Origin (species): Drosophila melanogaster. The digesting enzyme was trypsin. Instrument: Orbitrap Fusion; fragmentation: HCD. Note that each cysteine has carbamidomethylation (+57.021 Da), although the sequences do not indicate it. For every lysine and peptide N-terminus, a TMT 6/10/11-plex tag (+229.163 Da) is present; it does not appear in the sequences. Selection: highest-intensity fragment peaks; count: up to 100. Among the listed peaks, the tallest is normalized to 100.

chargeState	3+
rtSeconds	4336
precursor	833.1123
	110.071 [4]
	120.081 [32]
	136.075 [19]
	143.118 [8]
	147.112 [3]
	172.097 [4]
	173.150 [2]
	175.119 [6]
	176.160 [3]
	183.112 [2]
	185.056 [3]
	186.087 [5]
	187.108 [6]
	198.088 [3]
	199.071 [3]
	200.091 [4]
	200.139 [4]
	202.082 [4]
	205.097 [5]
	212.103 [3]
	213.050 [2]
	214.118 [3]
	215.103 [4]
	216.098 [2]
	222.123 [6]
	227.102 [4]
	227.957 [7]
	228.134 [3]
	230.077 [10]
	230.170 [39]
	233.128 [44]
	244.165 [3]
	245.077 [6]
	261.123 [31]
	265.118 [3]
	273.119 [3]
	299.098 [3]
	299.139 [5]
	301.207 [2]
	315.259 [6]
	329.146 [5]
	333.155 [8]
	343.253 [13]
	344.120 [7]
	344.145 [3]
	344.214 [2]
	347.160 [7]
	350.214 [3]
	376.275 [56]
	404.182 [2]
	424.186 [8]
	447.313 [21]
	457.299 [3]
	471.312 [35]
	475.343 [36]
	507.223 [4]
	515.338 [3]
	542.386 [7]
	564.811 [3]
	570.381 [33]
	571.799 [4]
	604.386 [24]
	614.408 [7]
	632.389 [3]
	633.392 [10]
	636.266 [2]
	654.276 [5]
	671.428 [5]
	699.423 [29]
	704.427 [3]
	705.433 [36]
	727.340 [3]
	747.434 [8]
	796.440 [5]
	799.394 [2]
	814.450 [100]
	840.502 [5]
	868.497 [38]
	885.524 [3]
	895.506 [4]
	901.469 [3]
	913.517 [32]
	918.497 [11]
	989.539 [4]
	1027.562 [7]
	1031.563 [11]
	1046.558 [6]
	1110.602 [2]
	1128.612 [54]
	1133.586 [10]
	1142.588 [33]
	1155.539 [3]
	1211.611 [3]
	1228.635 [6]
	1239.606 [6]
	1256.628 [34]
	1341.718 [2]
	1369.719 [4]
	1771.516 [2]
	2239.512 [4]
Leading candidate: IQVEDVNDNIPYYTEVK
Chance of being right: 99%
Modifications: only the fixed ones
Formula: C107[13C]8H179N23[15N]2O36
Matched intensity: 75%
Residues the ladder does not order: none
Fragment assignments: imm. Y at 136.075 | DV-CO internal at 187.108 | QV-CO internal at 200.139 | ND-CO internal at 202.082 | VN internal at 214.118 | DV internal at 215.103 | QV internal at 228.134 | ND internal at 230.077 | cleaved tag at 230.170 | PY-CO internal at 233.128 | ED internal at 245.077 | PY internal at 261.123 | YT internal at 265.118 | a1 at 315.259 | DVN internal at 329.146 | b1 at 343.253 | NDN internal at 344.120 | VED internal at 344.145 | y4-H2O^2 at 344.214 | y1 at 376.275 | PYY internal at 424.186 | b2 at 471.312 | y2 at 475.343 | a3 at 542.386 | y7^2 at 564.811 | b3 at 570.381 | y3 at 604.386 | PYYTE internal at 654.276 | a4 at 671.428 | b4 at 699.423 | y4 at 705.433 | b5-H2O at 796.440 | b5 at 814.450 | y5 at 868.497 | a6 at 885.524 | b6-H2O at 895.506 | b6 at 913.517 | b7 at 1027.562 | y6 at 1031.563 | y7-H2O at 1110.602 | y7 at 1128.612 | b8 at 1142.588 | a9 at 1228.635 | b9-NH3 at 1239.606 | b9 at 1256.628 | a10 at 1341.718 | b10 at 1369.719